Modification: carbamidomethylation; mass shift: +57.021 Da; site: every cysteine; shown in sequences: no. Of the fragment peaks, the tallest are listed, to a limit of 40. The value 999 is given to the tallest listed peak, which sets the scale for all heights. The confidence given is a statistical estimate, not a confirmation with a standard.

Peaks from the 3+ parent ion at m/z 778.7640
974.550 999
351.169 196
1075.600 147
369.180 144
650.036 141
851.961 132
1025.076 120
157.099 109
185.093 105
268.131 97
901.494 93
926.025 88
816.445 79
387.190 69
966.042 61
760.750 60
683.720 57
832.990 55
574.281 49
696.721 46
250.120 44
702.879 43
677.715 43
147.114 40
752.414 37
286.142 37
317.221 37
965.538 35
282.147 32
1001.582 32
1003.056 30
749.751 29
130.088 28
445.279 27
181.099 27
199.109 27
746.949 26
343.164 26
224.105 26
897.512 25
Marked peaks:
m/z 147.114: y1
m/z 317.221: y3
m/z 445.279: y4
m/z 1001.582: y9
m/z 746.949: y13++
m/z 832.990: y15++
m/z 897.512: y16++
m/z 926.025: y17++
m/z 974.550: y18++
m/z 1025.076: y19++
m/z 683.720: y19+++
m/z 1075.600: y20++
m/z 749.751: y21+++
m/z 185.093: b2
m/z 286.142: b3
m/z 387.190: b4
m/z 130.088: y1-NH3
m/z 965.538: y18-H2O++
m/z 966.042: y18-NH3++
m/z 268.131: b3-H2O
m/z 369.180: b4-H2O
m/z 157.099: a2
m/z 181.099: PT-H2O internal
m/z 199.109: PT internal
ID: SPTTPGETAHVRVPFVNVQAVK
Est. probability: 99%
Modifications: none
Calculated mass: 2333.2492 Da
Error: +9.0 ppm
Matched intensity: 69%
Organism: Homo sapiens
Stretches of unproven order: T8-A9, H10-V13, P14-V18, A20-V21

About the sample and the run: The sample derives from Homo sapiens. Enzyme used for proteolysis: trypsin. Tandem mass spectra were obtained by HCD.